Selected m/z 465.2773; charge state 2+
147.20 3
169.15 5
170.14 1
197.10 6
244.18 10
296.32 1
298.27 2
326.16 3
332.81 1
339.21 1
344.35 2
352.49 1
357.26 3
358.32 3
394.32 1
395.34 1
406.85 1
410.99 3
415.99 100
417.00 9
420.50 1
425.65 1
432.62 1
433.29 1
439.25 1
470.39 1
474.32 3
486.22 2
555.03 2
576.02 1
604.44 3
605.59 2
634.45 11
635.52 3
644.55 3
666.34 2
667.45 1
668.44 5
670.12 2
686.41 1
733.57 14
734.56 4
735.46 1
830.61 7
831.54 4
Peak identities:
m/z 147.20: y1
m/z 169.15: a2
m/z 197.10: b2
m/z 344.35: y3-NH3
m/z 415.99: y7 2+
m/z 474.32: y4
m/z 634.45: y5
m/z 635.52: y5 M+1
m/z 733.57: y6
m/z 734.56: y6 M+1
m/z 830.61: y7
m/z 831.54: y7 M+1
Possible sequences: {"VPVC(+57.02)LTLK": "firm, 98%"}
PTMs: carbamidomethylation on C4
Formula: C42H76N10O11S
Calculated monoisotopic mass: 928.5416 Da
Share of listed intensity explained: 69%
Backbone bonds with an ion: 5 of 7
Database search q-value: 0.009
Order taken from the database: L5-L7

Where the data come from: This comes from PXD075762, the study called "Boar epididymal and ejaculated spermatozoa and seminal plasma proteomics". Organism of origin: Sus scrofa domesticus. Proteolysis: trypsin. Recorded with CID fragmentation (instrument: LTQ Orbitrap Velos). Expect fragment mass errors of up to 0.5 m/z.